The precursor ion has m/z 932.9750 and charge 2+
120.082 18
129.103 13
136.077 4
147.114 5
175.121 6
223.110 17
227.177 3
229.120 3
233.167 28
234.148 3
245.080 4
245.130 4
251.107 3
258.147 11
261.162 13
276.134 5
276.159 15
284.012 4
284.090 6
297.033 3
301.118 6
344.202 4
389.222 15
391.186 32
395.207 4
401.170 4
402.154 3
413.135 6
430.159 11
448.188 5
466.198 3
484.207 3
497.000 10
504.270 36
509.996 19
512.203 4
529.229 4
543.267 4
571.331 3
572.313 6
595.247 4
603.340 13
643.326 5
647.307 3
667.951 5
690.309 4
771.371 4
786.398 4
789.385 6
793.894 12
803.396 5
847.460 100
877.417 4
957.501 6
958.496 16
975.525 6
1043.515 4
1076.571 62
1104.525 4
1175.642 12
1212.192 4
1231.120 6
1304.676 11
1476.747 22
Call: LFQGDEVTQPFVIDEK
Confidence: near certain, 99%
Mods: none | Matched intensity: 75% | Protein's organism: Homo sapiens | Neutral mass: 1863.935 Da | Residues whose order the peaks leave open: L1-F2, G4-D5, P10-F11
Identified fragments: 847.460 y7 | 1076.571 y9 | 504.270 y4 | 391.186 y3 | 233.167 a2 | 1476.747 y13 | 120.082 Imm-F | 958.496 y8-NH3 | 389.222 b3 | 276.159 y2 | 261.162 b2 | 603.340 y5 | 129.103 y1-H2O | 1175.642 y10 | 793.894 y14-H2O^2 | 430.159 int. QGDE | 258.147 y2-H2O | 1304.676 y11 | 572.313 int. PFVID | 301.118 int. QGD | 789.385 b7 | 975.525 y8 | 448.188 int. FQGD | 147.114 y1 | 543.267 b5-H2O | 690.309 b6 | 401.170 int. GDEV | 771.371 b7-H2O | 344.202 int. PFV | 245.130 int. PF | 245.080 int. DE | 229.120 int. EV

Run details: The sample is from Homo sapiens. The data were collected using HCD fragmentation.